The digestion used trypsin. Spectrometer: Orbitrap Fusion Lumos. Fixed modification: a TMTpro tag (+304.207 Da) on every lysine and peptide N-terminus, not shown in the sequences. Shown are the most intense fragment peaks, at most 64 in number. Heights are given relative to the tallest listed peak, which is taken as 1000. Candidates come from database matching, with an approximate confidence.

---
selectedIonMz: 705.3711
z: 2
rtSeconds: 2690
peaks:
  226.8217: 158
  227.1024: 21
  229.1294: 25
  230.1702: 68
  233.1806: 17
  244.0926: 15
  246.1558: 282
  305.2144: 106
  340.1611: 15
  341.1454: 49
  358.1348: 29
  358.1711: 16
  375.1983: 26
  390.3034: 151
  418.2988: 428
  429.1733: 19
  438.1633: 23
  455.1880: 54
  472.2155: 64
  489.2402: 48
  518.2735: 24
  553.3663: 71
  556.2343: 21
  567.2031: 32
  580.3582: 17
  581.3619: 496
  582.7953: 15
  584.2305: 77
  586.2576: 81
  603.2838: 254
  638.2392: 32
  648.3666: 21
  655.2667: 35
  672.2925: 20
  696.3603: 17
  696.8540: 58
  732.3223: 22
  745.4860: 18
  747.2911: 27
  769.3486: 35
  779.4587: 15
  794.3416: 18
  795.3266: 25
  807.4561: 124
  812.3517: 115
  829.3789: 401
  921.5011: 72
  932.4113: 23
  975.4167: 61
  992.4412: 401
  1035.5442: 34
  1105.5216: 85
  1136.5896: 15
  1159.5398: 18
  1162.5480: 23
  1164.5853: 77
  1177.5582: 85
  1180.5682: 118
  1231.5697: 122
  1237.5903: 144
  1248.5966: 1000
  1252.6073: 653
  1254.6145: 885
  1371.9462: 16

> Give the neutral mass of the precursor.
It is 1408.728 Da, since (m/z − 1.00728) × 2 gives that value.

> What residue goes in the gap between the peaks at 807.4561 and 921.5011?
The two peaks differ by 114.0450; this matches asparagine (N), residue mass 114.0429.

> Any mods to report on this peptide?
Nope.

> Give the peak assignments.
ion	m/z
y2 +AR	246.1558
y3 +E	375.1983
y4 +N	489.2402
y5 +N	603.2838
y6 +E	732.3223
y7 +P	829.3789
y8 +Y	992.4412
b1 +L	418.2988
b2 +Y	581.3619
b4 +PE	807.4561
b5 +N	921.5011
b6 +N	1035.5442
b7 +E	1164.5853
y2-NH3	229.1294
y3-NH3	358.1711
y4-NH3	472.2155
y5-NH3	586.2576
y7-NH3	812.3517
y8-NH3	975.4167
a1	390.3034
a2	553.3663
a4	779.4587
a7	1136.5896
p-H2O^2	696.3603
p-NH3^2	696.8540
int PE	227.1024
int EN	244.0926
int PEN	341.1454
int ENN	358.1348
int NNEA	429.1733
int PENN	455.1880
int PENNE	584.2305
int PENNEA	655.2667
tag ion	305.2144

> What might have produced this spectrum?
LYPENNEAR (secure)

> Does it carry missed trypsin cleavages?
None were missed.

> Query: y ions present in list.
y2, y3, y4, y5, y6, y7 and y8.

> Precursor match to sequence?
The error is +0.4 ppm relative to the theoretical m/z of 705.3708.